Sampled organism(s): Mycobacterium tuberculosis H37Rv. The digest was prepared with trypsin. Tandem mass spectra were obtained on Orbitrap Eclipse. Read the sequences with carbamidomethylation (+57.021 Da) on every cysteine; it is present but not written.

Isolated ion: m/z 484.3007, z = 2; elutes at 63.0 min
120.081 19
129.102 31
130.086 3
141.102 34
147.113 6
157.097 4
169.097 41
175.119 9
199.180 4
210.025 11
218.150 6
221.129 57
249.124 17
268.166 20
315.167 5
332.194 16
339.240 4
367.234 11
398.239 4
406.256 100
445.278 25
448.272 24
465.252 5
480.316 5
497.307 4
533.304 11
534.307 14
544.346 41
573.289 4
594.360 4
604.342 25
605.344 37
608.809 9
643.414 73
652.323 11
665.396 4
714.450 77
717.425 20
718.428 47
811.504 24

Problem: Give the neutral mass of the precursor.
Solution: That works out to 966.587 Da: (m/z − 1.00728) × 2.

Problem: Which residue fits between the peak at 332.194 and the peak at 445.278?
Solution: The observed gap, 113.084, agrees with the residue mass of leucine or isoleucine (L/I), 113.084.

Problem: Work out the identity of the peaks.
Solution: 147.113 [y1], 218.150 [y2], 332.194 [y3], 445.278 [y4], 544.346 [y5], 643.414 [y6], 714.450 [y7], 811.504 [y8], 406.256 [y8^2], 157.097 [b2], 130.086 [y1-17], 315.167 [y3-17], 129.102 [a2], 141.102 [int PA-28], 169.097 [int PA], 268.166 [int VPA], 367.234 [int VPAV], 398.239 [int VLNA], 480.316 [int PAVVL], 594.360 [int PAVVLN]

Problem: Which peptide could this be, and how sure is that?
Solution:
1. GVPAVVLNAK (almost certain)

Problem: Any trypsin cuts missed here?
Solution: None were missed.

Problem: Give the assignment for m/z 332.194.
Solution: The identity of the m/z 332.194 peak is y3: the last 3 residues (NAK), charge 1+.

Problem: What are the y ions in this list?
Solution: y1, y2, y3, y4, y5, y6, y7 and y8.

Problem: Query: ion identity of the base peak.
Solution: Identity of m/z 406.256: y8^2 - the last 8 residues (PAVVLNAK), charge 2+.